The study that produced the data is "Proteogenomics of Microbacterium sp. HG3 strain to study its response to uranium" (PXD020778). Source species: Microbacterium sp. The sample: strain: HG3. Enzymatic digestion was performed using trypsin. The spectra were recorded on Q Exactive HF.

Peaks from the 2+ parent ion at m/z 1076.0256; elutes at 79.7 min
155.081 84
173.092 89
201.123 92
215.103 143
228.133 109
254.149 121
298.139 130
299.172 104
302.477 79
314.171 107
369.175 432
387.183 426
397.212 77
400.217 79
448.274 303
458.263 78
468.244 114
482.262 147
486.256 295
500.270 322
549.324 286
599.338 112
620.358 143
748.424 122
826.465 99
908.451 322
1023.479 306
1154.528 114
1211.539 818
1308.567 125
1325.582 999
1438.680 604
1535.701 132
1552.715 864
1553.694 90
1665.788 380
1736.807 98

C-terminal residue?
Lysine, written K.

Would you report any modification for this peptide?
Yes, list carbamidomethylation on C13.

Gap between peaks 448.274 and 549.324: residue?
Peak-to-peak difference 101.050; matches threonine (T), residue mass 101.048.

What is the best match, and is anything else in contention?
{"VDVTALNLNGMDC(+57.02)GAATSTLK": "99%"}

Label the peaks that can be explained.
1325.582	y13
1552.715	y15
1211.539	y12
1438.680	y14
1665.788	y16
908.451	y9
1023.479	y10
448.274	y4
486.256	b5
549.324	y5
620.358	y6
215.103	b2
1535.701	y15-NH3
1308.567	y13-NH3
748.424	y8
468.244	b5-H2O
1154.528	y11
599.338	b6
228.133	LN internal
314.171	b3
299.172	ALN internal
826.465	b8
1736.807	y17
201.123	VT internal
173.092	TA internal
155.081	TA-H2O internal
400.217	TALN internal
458.263	a5
397.212	b4-H2O

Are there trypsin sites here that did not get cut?
The peptide contains none.

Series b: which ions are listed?
b2, b3, b5, b6 and b8.

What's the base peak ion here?
m/z 1325.582 is identified as y13, representing the last 13 residues (NGMDCGAATSTLK), charge 1+.

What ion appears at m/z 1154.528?
The m/z 1154.528 peak is y11, meaning the last 11 residues (MDCGAATSTLK), charge 1+.